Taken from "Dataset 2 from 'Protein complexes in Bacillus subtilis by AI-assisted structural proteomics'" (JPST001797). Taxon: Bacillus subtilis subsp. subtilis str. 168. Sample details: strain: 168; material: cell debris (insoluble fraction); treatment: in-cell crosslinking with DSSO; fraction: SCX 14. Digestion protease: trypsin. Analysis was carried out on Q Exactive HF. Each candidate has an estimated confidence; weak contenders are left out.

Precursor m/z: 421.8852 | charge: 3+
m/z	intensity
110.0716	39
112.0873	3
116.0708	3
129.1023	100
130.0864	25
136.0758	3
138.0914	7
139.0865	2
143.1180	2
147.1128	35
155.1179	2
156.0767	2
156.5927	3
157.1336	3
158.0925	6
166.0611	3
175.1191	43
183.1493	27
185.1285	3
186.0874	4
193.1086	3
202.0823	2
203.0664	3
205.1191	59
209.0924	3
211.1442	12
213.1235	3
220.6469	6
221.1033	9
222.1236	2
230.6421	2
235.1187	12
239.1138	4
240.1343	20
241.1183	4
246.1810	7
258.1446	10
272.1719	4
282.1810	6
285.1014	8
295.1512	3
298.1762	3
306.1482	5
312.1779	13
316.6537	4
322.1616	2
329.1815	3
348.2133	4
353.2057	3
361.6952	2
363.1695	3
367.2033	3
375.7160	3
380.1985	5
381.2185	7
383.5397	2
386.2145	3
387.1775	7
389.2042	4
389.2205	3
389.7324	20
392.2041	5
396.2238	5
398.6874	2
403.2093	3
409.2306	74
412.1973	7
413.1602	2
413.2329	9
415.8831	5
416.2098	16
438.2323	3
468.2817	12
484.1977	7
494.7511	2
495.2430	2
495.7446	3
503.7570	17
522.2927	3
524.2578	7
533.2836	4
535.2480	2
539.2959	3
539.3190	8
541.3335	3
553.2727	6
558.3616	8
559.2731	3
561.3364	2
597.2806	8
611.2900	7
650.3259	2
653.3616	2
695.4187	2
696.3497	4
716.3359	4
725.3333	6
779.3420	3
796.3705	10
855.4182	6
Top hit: KEPIANSDPHR, probability 99%
Calculated monoisotopic mass: 1262.6367 Da; Explained intensity: 55%; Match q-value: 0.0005; From protein: Sucrose-6-phosphate hydrolase (sacA, P07819); Residues: 19-29; Neutral mass: 1262.634 Da; Stretches of unproven order: K1-E2, P3-I4
Ion assignments: 110.0716: immonium H, 112.0873: immonium R-NH3, 156.5927: y2++, 157.1336: int(IA-CO), 158.0925: y1-NH3+, 175.1191: y1+, 183.1493: int(PI-CO), 185.1285: int(IA), 186.0874: int(AN), 202.0823: int(NS), 203.0664: int(SD), 205.1191: y3++, 211.1442: int(PI), 235.1187: int(PH), 240.1343: b2-H2O+, 241.1183: b2-NH3+, 258.1446: b2+, 282.1810: int(PIA), 295.1512: y2-NH3+, 306.1482: y5++, 312.1779: y2+, 361.6952: b7-H2O++, 363.1695: y6++, 392.2041: y3-NH3+, 396.2238: int(PIAN), 398.6874: y7++, 409.2306: y3+, 415.8831: p-H2O+++, 416.2098: p-NH3+++, 468.2817: b4+, 494.7511: y9-H2O++, 495.2430: y9-NH3++, 495.7446: y9-NH3++ isotope, 503.7570: y9++, 522.2927: b5-NH3+, 524.2578: y4+, 539.3190: b5+, 559.2731: y10-H2O++, 611.2900: y5+, 653.3616: b6+, 725.3333: y6+, 779.3420: y7-NH3+, 796.3705: y7+, 855.4182: b8+